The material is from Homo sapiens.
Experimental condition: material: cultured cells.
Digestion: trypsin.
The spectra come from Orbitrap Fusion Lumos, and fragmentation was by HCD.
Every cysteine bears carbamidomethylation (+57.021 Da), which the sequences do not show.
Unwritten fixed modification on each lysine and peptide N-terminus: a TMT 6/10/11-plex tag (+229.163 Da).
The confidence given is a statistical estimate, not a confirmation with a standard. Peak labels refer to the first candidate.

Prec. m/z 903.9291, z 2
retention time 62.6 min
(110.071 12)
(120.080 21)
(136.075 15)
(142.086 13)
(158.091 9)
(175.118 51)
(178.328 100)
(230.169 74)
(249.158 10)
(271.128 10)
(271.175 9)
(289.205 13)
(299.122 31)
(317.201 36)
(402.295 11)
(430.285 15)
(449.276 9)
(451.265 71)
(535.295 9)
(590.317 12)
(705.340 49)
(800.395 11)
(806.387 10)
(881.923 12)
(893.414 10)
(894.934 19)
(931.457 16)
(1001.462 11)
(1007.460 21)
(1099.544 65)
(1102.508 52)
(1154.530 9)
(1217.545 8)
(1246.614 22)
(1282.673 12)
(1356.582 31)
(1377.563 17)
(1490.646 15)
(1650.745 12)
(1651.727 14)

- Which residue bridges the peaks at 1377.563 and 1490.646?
  The peaks are 113.083 apart, matching leucine or isoleucine (L/I) with residue mass 113.084.

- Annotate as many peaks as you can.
  175.118  y1
451.265  y3
800.395  y6
1001.462  y8
1102.508  y9
1217.545  y10
1377.563  y11
1490.646  y12
317.201  b1
430.285  b2
590.317  b3
705.340  b4
806.387  b5
893.414  b6
1007.460  b7
1154.530  b8
1356.582  b10
158.091  y1-NH3
271.175  y2-NH3
289.205  a1
402.295  a2
120.080  imm F
136.075  imm Y
230.169  cleaved tag

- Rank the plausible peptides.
  SICDTSNFSDYIR
Match confidence: high
Other possibilities: none

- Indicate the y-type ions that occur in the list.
  y1, y3, y6, y8, y9, y10, y11 and y12.

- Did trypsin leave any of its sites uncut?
  There are none.

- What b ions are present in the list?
  b1, b2, b3, b4, b5, b6, b7, b8 and b10.

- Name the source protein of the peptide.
  Ubiquitin-like modifier-activating enzyme 1 (UBA1, P22314), residues 276 to 288.